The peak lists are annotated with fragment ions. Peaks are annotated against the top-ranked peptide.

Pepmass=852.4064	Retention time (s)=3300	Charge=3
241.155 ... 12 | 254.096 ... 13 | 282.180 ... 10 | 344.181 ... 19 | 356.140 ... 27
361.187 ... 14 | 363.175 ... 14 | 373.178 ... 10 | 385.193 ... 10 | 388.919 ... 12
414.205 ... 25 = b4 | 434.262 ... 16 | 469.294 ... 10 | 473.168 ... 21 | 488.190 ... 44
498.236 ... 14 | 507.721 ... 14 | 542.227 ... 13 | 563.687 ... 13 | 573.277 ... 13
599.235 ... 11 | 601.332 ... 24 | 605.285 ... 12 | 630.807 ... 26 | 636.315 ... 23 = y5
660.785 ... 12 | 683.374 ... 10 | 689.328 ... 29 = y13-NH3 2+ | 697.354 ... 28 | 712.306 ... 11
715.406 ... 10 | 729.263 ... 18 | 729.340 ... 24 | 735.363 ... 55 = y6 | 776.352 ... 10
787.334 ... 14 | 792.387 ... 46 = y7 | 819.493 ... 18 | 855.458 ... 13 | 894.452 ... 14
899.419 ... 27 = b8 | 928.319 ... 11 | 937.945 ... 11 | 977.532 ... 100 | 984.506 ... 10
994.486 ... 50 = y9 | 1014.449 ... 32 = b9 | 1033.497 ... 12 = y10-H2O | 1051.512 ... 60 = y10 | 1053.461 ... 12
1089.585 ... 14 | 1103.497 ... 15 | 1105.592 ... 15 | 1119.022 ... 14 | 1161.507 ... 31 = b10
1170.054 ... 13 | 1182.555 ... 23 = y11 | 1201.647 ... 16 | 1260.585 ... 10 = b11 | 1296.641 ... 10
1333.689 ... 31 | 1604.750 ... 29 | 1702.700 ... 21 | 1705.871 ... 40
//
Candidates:
1. NAVEEDQIDFVIMGTTGVSDWTK (90%)
Elemental formula: C111H171N27O40S
Cleavages seen: 11 of 22
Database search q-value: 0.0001
Protein match: Nucleotide-binding universal stress protein, UspA family (SAMN05444388_12132, A0A1M5VZE2)
Organism: Flavobacterium johnsoniae
Observed mass: 2554.197 Da

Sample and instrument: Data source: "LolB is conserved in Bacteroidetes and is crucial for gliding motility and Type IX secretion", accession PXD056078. Organism(s): Flavobacterium johnsoniae. Digestion protease: trypsin. The instrument in this experiment was timsTOF Pro.